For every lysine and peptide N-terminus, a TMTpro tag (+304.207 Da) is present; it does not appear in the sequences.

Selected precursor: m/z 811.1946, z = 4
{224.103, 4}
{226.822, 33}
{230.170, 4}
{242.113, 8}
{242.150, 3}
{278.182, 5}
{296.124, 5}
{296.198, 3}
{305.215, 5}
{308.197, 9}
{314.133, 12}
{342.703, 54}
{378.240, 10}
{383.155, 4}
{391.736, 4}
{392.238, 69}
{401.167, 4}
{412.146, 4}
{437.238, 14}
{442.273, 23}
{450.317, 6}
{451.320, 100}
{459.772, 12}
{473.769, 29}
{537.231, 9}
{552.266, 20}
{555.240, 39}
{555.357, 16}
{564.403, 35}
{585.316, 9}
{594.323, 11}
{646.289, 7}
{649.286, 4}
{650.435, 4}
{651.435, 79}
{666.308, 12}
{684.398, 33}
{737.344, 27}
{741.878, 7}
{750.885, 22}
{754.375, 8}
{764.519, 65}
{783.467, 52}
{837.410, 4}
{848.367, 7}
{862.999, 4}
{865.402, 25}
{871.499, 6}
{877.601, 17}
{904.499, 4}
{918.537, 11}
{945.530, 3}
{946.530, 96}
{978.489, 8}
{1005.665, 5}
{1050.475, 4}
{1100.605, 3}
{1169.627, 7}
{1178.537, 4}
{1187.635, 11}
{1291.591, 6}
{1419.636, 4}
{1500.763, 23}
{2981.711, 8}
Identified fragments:
- y1 +K, 451.320
- y2 +I, 564.403
- y3 +S, 651.435
- y4 +L, 764.519
- y5 +I, 877.601
- y6 +Q, 1005.665
- y13++, 871.499
- b1 +H, 442.273
- b2 +I, 555.357
- b2++, 278.182
- b3 +E, 684.398
- b3++, 342.703
- b4 +V, 783.467
- b4++, 392.238
- b5 +Y, 946.530
- b5++, 473.769
- b7 +PG, 1100.605
- b8 +S, 1187.635
- b8++, 594.323
- b11 +PTD, 1500.763
- b11++, 750.885
- b8-H2O, 1169.627
- b8-H2O++, 585.316
- b11-H2O++, 741.878
- a5, 918.537
- internal PGS-H2O, 224.103
- internal PGS, 242.113
- internal QI, 242.150
- internal PTD-H2O, 296.124
- internal PPL, 308.197
- internal PTD, 314.133
- internal SPTD, 401.167
- internal PPLE, 437.238
- internal PPLED, 552.266
- internal PGSPTD, 555.240
- internal PPLEDN, 666.308
- whole tag, 305.215
Leading candidate: HIEVYPGSPTDPPLEDNAQILSIK - 0.99
Mods: only the fixed ones
Chemical formula: C134[13C]14H235N31[15N]4O45
Precursor mass error: -1.1 ppm
Intensity explained: 81%
Bond coverage: 14 of 23
Source protein: ABC-type organic solvent transporter, solute-binding periplasmic protein (Bd3120, Q6MIN3)
Order not shown by the fragments: P6-G7, P9-D11, P12-A18

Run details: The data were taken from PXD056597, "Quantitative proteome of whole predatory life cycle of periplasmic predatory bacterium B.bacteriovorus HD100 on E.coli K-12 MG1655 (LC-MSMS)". Source organism: Bdellovibrio bacteriovorus HD100. Sample conditions: strain: HD100 and K-12 MG1655; material: cell pellet; genotype: wild type; medium: Ca/HEPES buffer. Digestion of the proteins employed trypsin. The instrument in this experiment was Orbitrap Fusion Lumos.